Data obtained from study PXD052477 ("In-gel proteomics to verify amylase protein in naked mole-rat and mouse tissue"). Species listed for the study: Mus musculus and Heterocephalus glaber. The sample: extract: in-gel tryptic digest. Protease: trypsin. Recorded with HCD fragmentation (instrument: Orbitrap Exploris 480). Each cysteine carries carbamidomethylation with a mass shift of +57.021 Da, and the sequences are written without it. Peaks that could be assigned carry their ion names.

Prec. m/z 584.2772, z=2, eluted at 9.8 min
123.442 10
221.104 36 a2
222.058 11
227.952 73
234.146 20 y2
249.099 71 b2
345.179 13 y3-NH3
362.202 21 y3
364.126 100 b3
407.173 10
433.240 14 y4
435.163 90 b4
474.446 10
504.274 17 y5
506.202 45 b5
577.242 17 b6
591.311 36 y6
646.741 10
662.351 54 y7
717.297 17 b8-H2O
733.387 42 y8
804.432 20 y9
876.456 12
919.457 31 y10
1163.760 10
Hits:
  [Gln->pyro-Glu]-QHDAAASAAQSK	very high
PTMs: cyclisation to pyroglutamate on the N-terminus; Chemical formula: C47H74N16O19; Calculated monoisotopic mass: 1166.5316 Da; Matched intensity: 81%; Bonds covered: 9 of 11; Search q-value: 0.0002; Protein match: Actin-binding LIM protein 1 isoform X1 (Ablim1, A0AAX6SHY6); Location: 525-536; Taxon: Heterocephalus glaber; Precursor neutral mass: 1166.540 Da; Residues whose order the peaks leave open: Q1-H2, S11-K12